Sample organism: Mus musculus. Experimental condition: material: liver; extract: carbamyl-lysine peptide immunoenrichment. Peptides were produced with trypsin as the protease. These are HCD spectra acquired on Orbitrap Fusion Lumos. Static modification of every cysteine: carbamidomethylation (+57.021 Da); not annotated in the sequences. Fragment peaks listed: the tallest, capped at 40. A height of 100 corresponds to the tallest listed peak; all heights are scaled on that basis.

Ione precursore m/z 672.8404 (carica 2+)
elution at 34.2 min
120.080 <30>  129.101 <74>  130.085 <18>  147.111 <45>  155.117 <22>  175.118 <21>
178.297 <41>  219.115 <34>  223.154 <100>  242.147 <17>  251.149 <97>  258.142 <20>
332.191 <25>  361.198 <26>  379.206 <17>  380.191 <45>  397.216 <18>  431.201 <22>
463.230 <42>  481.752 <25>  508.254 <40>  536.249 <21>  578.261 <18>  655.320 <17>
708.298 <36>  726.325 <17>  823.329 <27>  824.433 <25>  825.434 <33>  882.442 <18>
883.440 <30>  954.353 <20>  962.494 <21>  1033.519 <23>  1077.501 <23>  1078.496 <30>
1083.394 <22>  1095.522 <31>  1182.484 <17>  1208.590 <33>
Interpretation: HLQQLFDMGQK [very high]
PTMs: none | Theoretical neutral mass: 1343.6656 Da | Precursor mass error: +0.5 ppm | Share of listed intensity explained: 51% | Bond coverage: 6 of 10 | From protein: Hydroxylysine kinase (Hykk, Q5U5V2) | Residues: 347-357 | Observed mass: 1343.666 Da | Order not shown by the fragments: H1-L2, Q4-F6, G9-Q10
Peak identities: y1 = 147.111, y3 = 332.191, y4 = 463.230, y5 = 578.261, b2 = 251.149, b3 = 379.206, b7 = 882.442, y1-H2O = 129.101, y1-NH3 = 130.085, y2-NH3 = 258.142, y6-NH3 = 708.298, y9-NH3 = 1077.501, b3-H2O = 361.198, a2 = 223.154, LQ internal = 242.147, imm F = 120.080, y9-NH3 13C = 1078.496